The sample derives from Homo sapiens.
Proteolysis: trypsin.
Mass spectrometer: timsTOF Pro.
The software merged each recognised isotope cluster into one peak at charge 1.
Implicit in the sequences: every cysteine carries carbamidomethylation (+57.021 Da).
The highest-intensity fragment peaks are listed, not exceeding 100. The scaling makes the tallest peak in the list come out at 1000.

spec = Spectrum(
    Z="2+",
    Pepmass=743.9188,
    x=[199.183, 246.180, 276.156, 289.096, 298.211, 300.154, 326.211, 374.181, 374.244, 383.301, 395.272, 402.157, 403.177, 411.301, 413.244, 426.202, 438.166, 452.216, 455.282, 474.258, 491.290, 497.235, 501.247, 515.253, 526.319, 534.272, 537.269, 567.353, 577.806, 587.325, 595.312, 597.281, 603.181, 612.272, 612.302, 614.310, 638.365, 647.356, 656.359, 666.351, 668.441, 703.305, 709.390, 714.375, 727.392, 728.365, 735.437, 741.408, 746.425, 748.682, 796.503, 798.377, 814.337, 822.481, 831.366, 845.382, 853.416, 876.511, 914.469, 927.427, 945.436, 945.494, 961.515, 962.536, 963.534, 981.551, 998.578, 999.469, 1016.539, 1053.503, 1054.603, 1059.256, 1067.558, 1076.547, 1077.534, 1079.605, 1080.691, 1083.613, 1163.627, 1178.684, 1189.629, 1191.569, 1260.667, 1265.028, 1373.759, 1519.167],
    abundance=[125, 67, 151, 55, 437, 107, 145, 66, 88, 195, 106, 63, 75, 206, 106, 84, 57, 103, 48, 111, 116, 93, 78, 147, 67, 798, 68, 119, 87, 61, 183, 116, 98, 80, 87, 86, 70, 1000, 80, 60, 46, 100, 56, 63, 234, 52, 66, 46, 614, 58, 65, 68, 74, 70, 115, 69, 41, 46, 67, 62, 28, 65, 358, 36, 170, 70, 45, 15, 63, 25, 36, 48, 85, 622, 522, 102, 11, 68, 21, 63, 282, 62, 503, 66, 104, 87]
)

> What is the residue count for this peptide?
The peptide is 14 residues long.

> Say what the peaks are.
246.180 [y2], 374.244 [y4], 534.272 [y5], 647.356 [y6], 746.425 [y7], 961.515 [y9], 1076.547 [y10], 1189.629 [y11], 595.312 [y11(2+)], 1260.667 [y12], 1373.759 [y13], 298.211 [b3], 411.301 [b4], 526.319 [b5], 741.408 [b7], 822.481 [b8-18], 199.183 [a2], 383.301 [a4], 289.096 [int CGA], 300.154 [int AID], 413.244 [int IAID], 501.247 [int QVLC]

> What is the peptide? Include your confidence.
* LIAIDSQVLCGAVK | high